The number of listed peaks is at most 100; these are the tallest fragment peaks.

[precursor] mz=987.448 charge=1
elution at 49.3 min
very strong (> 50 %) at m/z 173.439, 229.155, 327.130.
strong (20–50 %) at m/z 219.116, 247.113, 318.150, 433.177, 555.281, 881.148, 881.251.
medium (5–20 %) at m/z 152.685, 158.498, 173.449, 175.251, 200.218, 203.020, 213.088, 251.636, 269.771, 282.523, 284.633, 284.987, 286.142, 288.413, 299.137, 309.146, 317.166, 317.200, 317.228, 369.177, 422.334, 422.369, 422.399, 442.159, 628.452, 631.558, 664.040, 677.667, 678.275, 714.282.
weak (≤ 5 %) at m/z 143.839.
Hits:
* M[Oxidation]VADPDNPL: very high, 99%
Elemental formula: C41H66N10O16S | Theoretical neutral mass: 986.4379 Da | Matched intensity: 49% | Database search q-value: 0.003 | Neutral mass: 986.441 Da
Peaks accounted for: 219.116 (a2), 229.155 (y2), 247.113 (b2), 286.142 (VAD internal), 318.150 (b3), 327.130 (PDN internal), 369.177 (b4-64), 433.177 (b4), 442.159 (DPDN internal), 555.281 (y5)

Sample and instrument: The specimen is from Homo sapiens. Enzyme field: none; sample not digested. Measured on Orbitrap Fusion.